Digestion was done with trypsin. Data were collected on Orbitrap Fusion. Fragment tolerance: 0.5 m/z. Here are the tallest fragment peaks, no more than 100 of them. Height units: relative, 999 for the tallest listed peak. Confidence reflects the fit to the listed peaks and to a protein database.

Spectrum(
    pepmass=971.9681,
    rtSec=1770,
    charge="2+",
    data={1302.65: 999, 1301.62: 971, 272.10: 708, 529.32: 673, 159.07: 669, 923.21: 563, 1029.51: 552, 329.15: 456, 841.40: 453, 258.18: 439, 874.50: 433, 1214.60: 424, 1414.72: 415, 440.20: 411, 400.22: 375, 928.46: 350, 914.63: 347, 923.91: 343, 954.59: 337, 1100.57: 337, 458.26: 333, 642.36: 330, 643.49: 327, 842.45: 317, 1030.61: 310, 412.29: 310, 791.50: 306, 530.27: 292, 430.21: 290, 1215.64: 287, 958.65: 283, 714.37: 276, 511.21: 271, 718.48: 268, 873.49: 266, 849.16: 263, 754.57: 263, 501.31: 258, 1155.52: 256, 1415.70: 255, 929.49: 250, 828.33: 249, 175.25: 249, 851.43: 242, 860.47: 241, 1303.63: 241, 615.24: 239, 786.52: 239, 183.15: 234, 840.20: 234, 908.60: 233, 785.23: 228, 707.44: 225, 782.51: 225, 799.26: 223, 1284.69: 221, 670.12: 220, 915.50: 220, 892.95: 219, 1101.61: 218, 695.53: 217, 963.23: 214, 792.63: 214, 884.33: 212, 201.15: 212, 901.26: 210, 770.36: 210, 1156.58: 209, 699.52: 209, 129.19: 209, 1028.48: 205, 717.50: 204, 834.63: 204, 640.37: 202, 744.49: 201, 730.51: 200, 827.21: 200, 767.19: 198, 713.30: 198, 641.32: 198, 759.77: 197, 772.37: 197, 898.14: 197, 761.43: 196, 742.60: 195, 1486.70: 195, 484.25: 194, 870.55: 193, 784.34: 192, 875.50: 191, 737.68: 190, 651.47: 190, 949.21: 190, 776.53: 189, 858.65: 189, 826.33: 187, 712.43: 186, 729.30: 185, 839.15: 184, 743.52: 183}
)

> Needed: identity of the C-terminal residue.
The residue is lysine (K).

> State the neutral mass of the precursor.
That works out to 1941.922 Da: (m/z − 1.00728) × 2.

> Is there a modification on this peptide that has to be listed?
No modifications to list.

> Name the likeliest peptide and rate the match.
  EAAWAISNATSGGSHDQIK, firm

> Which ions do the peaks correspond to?
129.19 [y1-H2O] | 159.07 [immonium W] | 183.15 [b2-H2O] | 201.15 [b2] | 272.10 [b3] | 430.21 [a4] | 440.20 [b4-H2O] | 458.26 [b4] | 501.31 [a5] | 511.21 [b5-H2O] | 529.32 [b5] | 530.27 [b5 13C] | 640.37 [y5] | 642.36 [b6] | 651.47 [y13(2+)] | 729.30 [b7] | 784.34 [y7] | 826.33 [b8-NH3] | 841.40 [y8] | 842.45 [y8 13C] | 928.46 [y9] | 929.49 [y9 13C] | 963.23 [precursor-H2O(2+)] | 1029.51 [y10] | 1030.61 [y10 13C] | 1100.57 [y11] | 1101.61 [y11 13C] | 1214.60 [y12] | 1215.64 [y12 13C] | 1301.62 [y13] | 1302.65 [y13 13C] | 1414.72 [y14] | 1415.70 [y14 13C]

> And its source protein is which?
Importin subunit alpha-1 (IMPA1, Q96321), residues 388 to 406.

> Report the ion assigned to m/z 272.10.
That's b3 at m/z 272.10, in other words the first 3 residues (EAA), charge 1+.